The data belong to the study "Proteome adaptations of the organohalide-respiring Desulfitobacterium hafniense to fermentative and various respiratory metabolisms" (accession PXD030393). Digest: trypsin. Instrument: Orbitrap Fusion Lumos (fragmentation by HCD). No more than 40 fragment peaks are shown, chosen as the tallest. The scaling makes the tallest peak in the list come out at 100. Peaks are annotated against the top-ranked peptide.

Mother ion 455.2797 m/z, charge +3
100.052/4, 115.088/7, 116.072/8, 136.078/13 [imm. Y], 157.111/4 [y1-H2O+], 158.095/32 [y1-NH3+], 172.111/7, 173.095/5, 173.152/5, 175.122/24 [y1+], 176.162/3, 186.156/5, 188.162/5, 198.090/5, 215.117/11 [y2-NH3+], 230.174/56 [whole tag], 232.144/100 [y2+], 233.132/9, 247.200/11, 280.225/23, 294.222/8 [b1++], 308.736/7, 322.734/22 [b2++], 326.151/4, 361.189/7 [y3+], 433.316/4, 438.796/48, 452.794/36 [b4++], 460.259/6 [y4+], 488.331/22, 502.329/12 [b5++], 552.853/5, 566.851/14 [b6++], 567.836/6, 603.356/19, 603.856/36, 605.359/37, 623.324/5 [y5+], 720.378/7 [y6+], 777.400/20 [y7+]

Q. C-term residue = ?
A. R, arginine.

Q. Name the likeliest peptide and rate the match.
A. [TMT6plex]-K[TMT6plex]GPYVEGR [high]